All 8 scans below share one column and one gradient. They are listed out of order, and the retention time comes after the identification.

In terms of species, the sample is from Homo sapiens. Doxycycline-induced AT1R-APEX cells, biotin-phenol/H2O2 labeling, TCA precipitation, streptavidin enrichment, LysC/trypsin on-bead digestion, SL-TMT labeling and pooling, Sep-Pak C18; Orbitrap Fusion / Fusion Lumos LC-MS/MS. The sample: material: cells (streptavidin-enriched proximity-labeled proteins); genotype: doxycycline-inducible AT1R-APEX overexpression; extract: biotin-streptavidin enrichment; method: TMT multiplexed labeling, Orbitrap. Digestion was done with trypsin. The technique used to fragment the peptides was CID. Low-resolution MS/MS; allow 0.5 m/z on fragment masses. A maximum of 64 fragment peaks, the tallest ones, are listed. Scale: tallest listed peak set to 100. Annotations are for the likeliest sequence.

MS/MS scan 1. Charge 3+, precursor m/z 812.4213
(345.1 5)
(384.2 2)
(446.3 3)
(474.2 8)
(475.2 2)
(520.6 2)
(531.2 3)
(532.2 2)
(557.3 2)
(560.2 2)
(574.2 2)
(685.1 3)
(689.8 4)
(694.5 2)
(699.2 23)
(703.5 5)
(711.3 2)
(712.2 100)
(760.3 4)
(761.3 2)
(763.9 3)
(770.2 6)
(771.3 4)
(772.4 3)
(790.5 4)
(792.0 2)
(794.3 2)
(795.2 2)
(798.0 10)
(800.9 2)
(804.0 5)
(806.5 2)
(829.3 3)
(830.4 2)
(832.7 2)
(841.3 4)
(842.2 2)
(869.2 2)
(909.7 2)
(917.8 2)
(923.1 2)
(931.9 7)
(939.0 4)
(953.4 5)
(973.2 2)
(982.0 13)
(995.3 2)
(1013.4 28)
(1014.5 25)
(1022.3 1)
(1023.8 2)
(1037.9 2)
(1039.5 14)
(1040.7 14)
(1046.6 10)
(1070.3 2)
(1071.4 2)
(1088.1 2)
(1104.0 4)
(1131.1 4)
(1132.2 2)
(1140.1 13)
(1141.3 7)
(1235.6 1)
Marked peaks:
574.2,y5+
829.3,y8+ +GPT
1039.5,y10+ +PL
712.2,y14++
798.0,y16++ +GD
982.0,y21++
345.1,b1+ +[TMT6plex]-D
474.2,b2+ +E
531.2,b3+ +G
699.2,b5+ +PA
770.2,b6+ +A
841.3,b7+ +A
1013.4,b9+ +GD
804.0,b15++
1131.1,b22++
446.3,a2+
475.2,b2+ iso1
532.2,b3+ iso1
771.3,b6+ iso1
830.4,y8+ iso1
842.2,b7+ iso1
Candidate sequences: {"[TMT6plex]-DEGPAAAGDGLGRPLGPTPSQSR": "99%"}
RT (min): 26.6

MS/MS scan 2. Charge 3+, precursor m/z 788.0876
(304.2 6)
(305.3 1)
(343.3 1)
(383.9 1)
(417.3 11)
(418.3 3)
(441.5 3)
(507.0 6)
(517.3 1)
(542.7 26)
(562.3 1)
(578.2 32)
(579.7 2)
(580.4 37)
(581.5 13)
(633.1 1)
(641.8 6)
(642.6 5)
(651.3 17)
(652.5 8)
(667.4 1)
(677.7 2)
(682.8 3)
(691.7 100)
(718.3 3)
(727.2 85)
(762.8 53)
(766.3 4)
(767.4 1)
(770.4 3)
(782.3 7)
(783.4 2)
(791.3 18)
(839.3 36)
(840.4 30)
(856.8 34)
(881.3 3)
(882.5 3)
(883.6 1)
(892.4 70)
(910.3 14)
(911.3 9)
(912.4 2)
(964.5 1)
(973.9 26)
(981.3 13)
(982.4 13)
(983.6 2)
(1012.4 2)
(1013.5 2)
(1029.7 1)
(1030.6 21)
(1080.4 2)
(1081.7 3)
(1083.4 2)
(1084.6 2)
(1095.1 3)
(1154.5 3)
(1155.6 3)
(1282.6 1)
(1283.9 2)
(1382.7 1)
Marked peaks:
304.2,y2+ +ER
417.3,y3+ +I
580.4,y4+ +Y
651.3,y5+ +A
839.3,y7+ +GM
910.3,y8+ +A
981.3,y9+ +A
1080.4,y10+ +V
766.3,b5+
881.3,b6+ +D
1083.4,b8+ +MA
542.7,b8++
1154.5,b9+ +A
1282.6,b10+ +Q
641.8,b10++
691.7,b11++ +V
727.2,b12++ +A
762.8,b13++ +A
791.3,b14++ +G
856.8,b15++ +M
892.4,b16++ +A
973.9,b17++ +Y
418.3,y3+ iso1
581.5,y4+ iso1
652.5,y5+ iso1
767.4,b5+ iso1
911.3,y8+ iso1
Candidate sequences: {"[TMT6plex]-LPNLVDMAAQVAAGMAYIER": "99%"}
RT (min): 111.8

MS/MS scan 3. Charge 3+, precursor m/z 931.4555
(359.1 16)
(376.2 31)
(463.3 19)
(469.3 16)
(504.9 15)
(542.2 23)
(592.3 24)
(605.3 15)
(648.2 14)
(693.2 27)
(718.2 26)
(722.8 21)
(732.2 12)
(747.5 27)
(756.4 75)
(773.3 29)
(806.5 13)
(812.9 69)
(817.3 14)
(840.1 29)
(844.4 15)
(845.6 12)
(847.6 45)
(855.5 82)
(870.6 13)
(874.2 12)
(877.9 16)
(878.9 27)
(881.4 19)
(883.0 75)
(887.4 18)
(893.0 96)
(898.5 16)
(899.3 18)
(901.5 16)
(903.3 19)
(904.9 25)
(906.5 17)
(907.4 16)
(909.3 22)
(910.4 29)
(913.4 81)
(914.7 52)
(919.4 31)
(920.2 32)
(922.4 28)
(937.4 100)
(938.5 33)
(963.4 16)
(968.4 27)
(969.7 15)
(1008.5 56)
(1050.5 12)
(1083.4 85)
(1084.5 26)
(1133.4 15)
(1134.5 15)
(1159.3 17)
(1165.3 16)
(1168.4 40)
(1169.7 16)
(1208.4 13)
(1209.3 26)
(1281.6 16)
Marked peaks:
376.2,y1+ +K[TMT6plex]
463.3,y2+ +S
592.3,y3+ +E
693.2,y4+ +T
937.4,y6+ +PF
469.3,y6++
1008.5,y7+ +A
504.9,y7++
1168.4,y8+ +C[Carbamidomethyl]
1281.6,y9+ +L
855.5,y13++
913.4,y14++ +D
969.7,y15++ +L
359.1,b1+ +[TMT6plex]-E
968.4,b6+
1083.4,b7+ +D
542.2,b7++
648.2,b9++ +PD
812.9,b12++ +SEL
893.0,b13++ +C[Carbamidomethyl]
1050.5,b16++ +APF
1165.3,b18++ +TE
747.5,b11-H2O++
756.4,b11++ or b4+
919.4,b14-H2O++ or y6-H2O+
938.5,y6+ iso1
1084.5,b7+ iso1
Candidate sequences: {"[TMT6plex]-EMEHVLDPDSELC[Carbamidomethyl]APFTESK[TMT6plex]": "99%"}
RT (min): 61.3

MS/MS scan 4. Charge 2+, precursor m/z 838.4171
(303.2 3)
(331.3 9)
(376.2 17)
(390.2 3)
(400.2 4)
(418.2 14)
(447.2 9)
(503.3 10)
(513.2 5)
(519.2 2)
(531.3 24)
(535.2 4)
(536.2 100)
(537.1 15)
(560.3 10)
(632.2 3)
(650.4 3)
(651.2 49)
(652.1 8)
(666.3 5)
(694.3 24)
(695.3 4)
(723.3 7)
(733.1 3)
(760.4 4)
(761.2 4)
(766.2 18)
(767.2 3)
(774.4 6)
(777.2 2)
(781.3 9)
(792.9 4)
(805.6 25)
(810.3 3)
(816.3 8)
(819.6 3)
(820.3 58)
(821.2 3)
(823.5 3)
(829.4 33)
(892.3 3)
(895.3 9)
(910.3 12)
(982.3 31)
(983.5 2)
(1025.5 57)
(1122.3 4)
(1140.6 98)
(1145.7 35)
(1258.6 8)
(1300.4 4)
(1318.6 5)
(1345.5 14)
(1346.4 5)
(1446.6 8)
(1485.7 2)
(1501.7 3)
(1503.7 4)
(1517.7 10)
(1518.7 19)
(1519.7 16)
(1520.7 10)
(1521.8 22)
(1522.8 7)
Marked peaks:
376.2,y1+ +K[TMT6plex]
536.2,y2+ +C[Carbamidomethyl]
651.2,y3+ +D
766.2,y4+ +D
895.3,y5+ +E
982.3,y6+ +S
1145.7,y7+ +Y
1258.6,y8+ +L
1345.5,y9+ +S
331.3,b1+ +[TMT6plex]-T
418.2,b2+ +S
531.3,b3+ +L
694.3,b4+ +Y
781.3,b5+ +S
910.3,b6+ +E
1025.5,b7+ +D
1140.6,b8+ +D
1300.4,b9+ +C[Carbamidomethyl]
519.2,y2-NH3+
400.2,b2-H2O+
513.2,b3-H2O+
892.3,b6-H2O+
1122.3,b8-H2O+
303.2,a1+
390.2,a2+
503.3,a3+
666.3,a4+
829.4,prec-H2O++
537.1,y2+ iso1
652.1,y3+ iso1
695.3,b4+ iso1
767.2,y4+ iso1
983.5,y6+ iso1
1346.4,y9+ iso1
Candidate sequences: {"[TMT6plex]-TSLYSEDDC[Carbamidomethyl]K[TMT6plex]": "99%"}
RT (min): 21.5

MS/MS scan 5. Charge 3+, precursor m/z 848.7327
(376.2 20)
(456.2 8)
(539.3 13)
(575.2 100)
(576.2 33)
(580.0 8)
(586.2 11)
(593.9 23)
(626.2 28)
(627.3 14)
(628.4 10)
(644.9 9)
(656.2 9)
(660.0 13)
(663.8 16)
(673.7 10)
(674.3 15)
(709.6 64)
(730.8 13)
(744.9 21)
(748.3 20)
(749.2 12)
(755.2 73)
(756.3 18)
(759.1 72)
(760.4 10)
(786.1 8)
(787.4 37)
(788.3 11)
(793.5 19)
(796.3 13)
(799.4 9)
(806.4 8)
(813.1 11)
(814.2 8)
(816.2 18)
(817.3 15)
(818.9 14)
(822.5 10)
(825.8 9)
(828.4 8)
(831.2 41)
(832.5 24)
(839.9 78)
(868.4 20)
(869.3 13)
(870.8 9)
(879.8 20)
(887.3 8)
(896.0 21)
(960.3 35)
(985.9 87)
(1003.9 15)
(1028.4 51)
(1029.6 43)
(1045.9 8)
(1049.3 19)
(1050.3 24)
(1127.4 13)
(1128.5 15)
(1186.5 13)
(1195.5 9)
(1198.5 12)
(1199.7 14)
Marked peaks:
376.2,y1+ +K[TMT6plex]
539.3,y2+ +Y
626.2,y3+ +S
755.2,y4+ +E
868.4,y5+ +I
1028.4,y6+ +C[Carbamidomethyl]
1127.4,y7+ +V
1198.5,y8+ +A
748.3,y10++ +HC[Carbamidomethyl]
879.8,y12++ +FD
985.9,y14++ +PD
575.2,b3+ +[TMT6plex]-ETD
787.4,b5+ +PD
1049.3,b7+ +FD
593.9,b8++ +H
673.7,b9++ +C[Carbamidomethyl]
709.6,b10++ +A
759.1,b11++ +V
960.3,b14++ +C[Carbamidomethyl]IE
576.2,b3+ iso1
627.3,y3+ iso1
756.3,y4+ iso1
788.3,b5+ iso1
869.3,y5+ iso1
Candidate sequences: {"[TMT6plex]-ETDPDFDHC[Carbamidomethyl]AVC[Carbamidomethyl]IESYK[TMT6plex]": "99%"}
RT (min): 44.7

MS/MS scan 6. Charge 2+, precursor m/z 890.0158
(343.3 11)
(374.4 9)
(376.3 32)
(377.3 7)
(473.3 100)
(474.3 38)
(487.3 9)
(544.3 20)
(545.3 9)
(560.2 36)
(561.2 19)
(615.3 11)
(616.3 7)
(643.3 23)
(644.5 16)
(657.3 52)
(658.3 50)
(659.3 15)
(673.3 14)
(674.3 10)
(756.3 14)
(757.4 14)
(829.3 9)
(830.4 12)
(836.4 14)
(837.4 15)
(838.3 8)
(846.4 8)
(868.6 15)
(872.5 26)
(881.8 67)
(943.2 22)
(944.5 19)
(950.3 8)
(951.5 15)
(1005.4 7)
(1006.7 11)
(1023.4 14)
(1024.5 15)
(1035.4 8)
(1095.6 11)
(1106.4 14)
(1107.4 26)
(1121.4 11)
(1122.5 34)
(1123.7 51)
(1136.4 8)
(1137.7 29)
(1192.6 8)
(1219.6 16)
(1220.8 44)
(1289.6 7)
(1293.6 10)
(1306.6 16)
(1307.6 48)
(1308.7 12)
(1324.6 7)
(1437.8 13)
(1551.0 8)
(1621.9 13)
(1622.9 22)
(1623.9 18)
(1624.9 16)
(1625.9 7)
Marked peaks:
376.3,y1+ +K[TMT6plex]
473.3,y2+ +P
560.2,y3+ +S
673.3,y4+ +I
836.4,y5+ +Y
950.3,y6+ +N
1136.4,y7+ +W
487.3,b3+ +[TMT6plex]-GSI
544.3,b4+ +G
643.3,b5+ +V
829.3,b6+ +W
1219.6,b9+ +NYI
1306.6,b10+ +S
1289.6,b10-NH3+
615.3,a5+
881.8,prec-NH3++
377.3,y1+ iso1
474.3,y2+ iso1
545.3,b4+ iso1
Candidate sequences: {"[TMT6plex]-GSIGVWNYISPK[TMT6plex]": "99%"}
RT (min): 65.1

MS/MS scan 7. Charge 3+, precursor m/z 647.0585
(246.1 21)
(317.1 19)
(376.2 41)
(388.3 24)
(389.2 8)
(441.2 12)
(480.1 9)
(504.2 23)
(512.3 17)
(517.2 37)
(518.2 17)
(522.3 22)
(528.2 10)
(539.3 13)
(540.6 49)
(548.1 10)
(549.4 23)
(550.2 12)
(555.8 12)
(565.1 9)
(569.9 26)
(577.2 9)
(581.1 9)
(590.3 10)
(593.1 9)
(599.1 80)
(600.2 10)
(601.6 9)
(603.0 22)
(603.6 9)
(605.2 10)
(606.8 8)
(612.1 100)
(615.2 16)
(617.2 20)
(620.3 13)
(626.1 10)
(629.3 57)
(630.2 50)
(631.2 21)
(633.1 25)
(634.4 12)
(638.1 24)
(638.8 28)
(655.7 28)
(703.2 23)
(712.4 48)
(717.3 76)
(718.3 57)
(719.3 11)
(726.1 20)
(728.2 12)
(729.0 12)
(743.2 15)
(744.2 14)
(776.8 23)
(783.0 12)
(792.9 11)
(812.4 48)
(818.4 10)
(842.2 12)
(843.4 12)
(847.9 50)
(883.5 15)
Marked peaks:
246.1,y2+ +AR
317.1,y3+ +A
388.3,y4+ +A
517.2,y5+ +E
743.2,y7+ +LL
612.1,y12++
717.3,b4+
549.4,b8++
599.1,b9++ +V
712.4,b11++ +LL
812.4,b13++ +EA
847.9,b14++ +A
389.2,y4+ iso1
518.2,y5+ iso1
Candidate sequences: {"[TMT6plex]-QVLFPPSVVLLEAAAR": "99%"}
RT (min): 96.8

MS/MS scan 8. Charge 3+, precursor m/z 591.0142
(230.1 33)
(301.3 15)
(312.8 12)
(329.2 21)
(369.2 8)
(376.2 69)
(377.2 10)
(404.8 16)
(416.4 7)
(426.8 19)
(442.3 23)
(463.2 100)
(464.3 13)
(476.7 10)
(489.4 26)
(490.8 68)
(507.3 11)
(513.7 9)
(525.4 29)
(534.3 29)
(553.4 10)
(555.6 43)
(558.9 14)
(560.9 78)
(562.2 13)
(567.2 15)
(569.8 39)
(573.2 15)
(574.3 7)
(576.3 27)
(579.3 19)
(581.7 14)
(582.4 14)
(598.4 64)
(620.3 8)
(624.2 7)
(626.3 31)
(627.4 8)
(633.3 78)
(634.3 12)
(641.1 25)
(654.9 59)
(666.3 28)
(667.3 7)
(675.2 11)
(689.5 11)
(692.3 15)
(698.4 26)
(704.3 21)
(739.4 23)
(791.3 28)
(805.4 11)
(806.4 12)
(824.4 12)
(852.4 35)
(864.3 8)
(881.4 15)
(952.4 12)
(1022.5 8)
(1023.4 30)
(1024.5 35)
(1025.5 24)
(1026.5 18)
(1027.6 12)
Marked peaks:
376.2,y1+ +K[TMT6plex]
463.2,y2+ +S
576.3,y3+ +I
633.3,y4+ +G
704.3,y5+ +A
791.3,y6+ +S
553.4,y8++ +WQ
567.2,b3+ +[TMT6plex]-ISH
666.3,b4+ +V
852.4,b5+ +W
426.8,b5++
490.8,b6++ +Q
534.3,b7++ +S
569.8,b8++ +A
598.4,b9++ +G
654.9,b10++ +I
698.4,b11++ +S
525.4,b7-H2O++
560.9,b8-H2O++
377.2,y1+ iso1
464.3,y2+ iso1
634.3,y4+ iso1
667.3,b4+ iso1
Candidate sequences: {"[TMT6plex]-ISHVWQSAGISK[TMT6plex]": "99%"}
RT (min): 41.9